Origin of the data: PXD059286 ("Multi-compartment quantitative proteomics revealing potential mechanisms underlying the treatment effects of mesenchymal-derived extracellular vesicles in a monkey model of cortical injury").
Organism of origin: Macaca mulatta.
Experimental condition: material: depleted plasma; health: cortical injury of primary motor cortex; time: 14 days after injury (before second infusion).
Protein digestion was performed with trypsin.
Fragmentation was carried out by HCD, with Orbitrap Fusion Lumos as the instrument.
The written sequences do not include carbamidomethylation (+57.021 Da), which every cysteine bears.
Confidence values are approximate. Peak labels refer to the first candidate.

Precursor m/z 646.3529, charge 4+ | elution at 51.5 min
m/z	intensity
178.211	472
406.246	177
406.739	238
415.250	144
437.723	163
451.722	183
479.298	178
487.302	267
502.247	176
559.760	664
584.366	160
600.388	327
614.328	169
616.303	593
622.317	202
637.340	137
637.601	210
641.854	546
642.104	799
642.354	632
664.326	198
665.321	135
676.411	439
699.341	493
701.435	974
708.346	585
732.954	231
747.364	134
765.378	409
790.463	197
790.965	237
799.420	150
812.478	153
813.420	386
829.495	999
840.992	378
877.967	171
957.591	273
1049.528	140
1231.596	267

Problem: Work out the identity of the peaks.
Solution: y7-H2O^2+ (406.25), y7-NH3^2+ (406.74), y7^2+ (415.25), b7^2+ (451.72), y8^2+ (479.30), y4 (487.30), b8^2+ (502.25), b9^2+ (559.76), y10^2+ (584.37), y5 (600.39), b10^2+ (616.30), prec-H2O^4+ (641.85), prec-NH3^4+ (642.10), prec-NH3^4+ 13C (642.35), b5 (664.33), y12^2+ (676.41), b12-H2O^2+ (699.34), y6 (701.44), b12^2+ (708.35), y13^2+ (732.95), b6-H2O (747.36), b6 (765.38), y14^2+ (790.46), y14^2+ 13C (790.97), b14^2+ (813.42), y7 (829.50), y15^2+ (840.99), y8 (957.59), b10 (1231.60)

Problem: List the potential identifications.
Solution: FRCTVTHTDLPSPLKQTISRPK (prob. 0.99)

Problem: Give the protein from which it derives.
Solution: Ig-like domain-containing protein (EGK_18625, G7MWV9), residues 448 to 469 (not unique: other genes encoding it, 6).